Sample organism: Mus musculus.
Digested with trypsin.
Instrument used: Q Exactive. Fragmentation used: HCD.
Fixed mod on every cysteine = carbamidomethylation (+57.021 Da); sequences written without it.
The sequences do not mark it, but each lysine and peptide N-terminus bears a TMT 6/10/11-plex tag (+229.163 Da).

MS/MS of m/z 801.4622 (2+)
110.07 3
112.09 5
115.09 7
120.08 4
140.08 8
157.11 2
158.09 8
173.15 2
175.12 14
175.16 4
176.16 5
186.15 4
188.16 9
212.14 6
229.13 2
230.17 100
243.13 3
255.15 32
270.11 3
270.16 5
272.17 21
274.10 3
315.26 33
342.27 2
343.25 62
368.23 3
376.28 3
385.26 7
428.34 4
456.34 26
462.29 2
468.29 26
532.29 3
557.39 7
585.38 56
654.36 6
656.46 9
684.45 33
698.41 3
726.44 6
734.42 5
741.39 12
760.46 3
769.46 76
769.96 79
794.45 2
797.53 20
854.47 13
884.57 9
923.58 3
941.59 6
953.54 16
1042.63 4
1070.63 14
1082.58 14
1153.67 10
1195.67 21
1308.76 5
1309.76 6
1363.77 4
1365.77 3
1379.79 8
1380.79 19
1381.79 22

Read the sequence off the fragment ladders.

The precursor ion at m/z 801.4622 carries charge 2+, so its neutral mass is 1600.910 Da.

y-ion series, C-terminus onward, starting at 19.018 (water plus a proton):
y1 175.12: +156.10 = R
y2 272.17: +97.05 = P
y3 385.26: +113.09 = L/I
y4 532.29: +147.03 = M(+15.99)
MH+ - last y ion: 1069.63 = a gap, not read here

b ions in order from the N-terminus, measured from a proton (1.007):
b1 343.25: +342.24 = L/I with the terminal +229.16
b2 456.34: +113.09 = L/I
b3 585.38: +129.04 = E
b4 684.45: +99.07 = V
b5 797.53: +113.08 = L/I
b6 884.57: +87.04 = S
b7 941.59: +57.02 = G
b8 1070.63: +129.04 = E

Matched to LLEVLSGEM[Oxidation]LPR, 1600.906 Da calc. The steps do not tell L from I, so the letters chosen there are not shown by the ladders.

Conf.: 99%
Labelled peaks: 175.12 y1 +R, 272.17 y2 +P, 385.26 y3 +L, 532.29 y4 +M[Oxidation], 343.25 b1 +L, 456.34 b2 +L, 585.38 b3 +E, 684.45 b4 +V, 797.53 b5 +L, 884.57 b6 +S, 941.59 b7 +G, 1070.63 b8 +E, 157.11 y1-H2O, 158.09 y1-NH3, 255.15 y2-NH3, 368.23 y3-NH3, 468.29 y4-CH4SO, 654.36 y6-CH4SO, 741.39 y7-CH4SO, 854.47 y8-CH4SO, 953.54 y9-CH4SO, 1082.58 y10-CH4SO, 1195.67 y11-CH4SO, 923.58 b7-H2O, 1153.67 b9-CH4SO, 315.26 a1, 428.34 a2, 557.39 a3, 656.46 a4, 1042.63 a8, 769.46 precursor-CH4SO(2+), 274.10 int(SGE), 112.09 R-NH3 immonium, 230.17 cleaved tag, 769.96 precursor-CH4SO(2+) isotope